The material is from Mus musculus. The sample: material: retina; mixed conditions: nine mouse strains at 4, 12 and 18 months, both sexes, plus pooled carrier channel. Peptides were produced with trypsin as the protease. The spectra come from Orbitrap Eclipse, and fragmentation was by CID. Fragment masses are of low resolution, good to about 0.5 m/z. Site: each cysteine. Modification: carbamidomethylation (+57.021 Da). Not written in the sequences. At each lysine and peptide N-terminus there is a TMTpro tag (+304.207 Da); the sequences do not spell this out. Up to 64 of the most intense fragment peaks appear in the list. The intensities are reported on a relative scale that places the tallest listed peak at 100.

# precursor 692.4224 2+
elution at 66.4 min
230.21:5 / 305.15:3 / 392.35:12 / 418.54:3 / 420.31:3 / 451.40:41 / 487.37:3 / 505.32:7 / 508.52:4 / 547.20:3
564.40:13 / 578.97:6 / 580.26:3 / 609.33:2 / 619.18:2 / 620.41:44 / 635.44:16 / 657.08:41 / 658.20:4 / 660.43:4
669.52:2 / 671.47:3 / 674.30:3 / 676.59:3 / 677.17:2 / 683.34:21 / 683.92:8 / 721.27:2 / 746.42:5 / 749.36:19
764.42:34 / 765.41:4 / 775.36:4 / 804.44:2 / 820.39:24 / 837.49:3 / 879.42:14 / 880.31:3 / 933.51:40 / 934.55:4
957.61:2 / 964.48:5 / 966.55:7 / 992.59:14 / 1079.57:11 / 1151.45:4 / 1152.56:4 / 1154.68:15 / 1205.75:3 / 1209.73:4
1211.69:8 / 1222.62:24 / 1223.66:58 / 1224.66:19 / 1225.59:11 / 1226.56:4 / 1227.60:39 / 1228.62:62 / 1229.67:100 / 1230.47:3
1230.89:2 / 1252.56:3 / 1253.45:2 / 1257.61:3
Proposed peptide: SLDEALK
Probability: 0.50
Not ruled out: SLDEAIK (0.50)
Neutral mass: 1382.830 Da
Identified fragments, taking the likeliest candidate:
m/z 451.40: y_1
m/z 564.40: y_2
m/z 635.44: y_3
m/z 764.42: y_4
m/z 879.42: y_5
m/z 992.59: y_6
m/z 392.35: b_1
m/z 505.32: b_2
m/z 620.41: b_3
m/z 749.36: b_4
m/z 820.39: b_5
m/z 933.51: b_6
m/z 746.42: y_4-H2O
m/z 487.37: b_2-H2O
m/z 683.34: precursor-H2O++
m/z 765.41: y_4 13C
m/z 880.31: y_5 13C
m/z 934.55: b_6 13C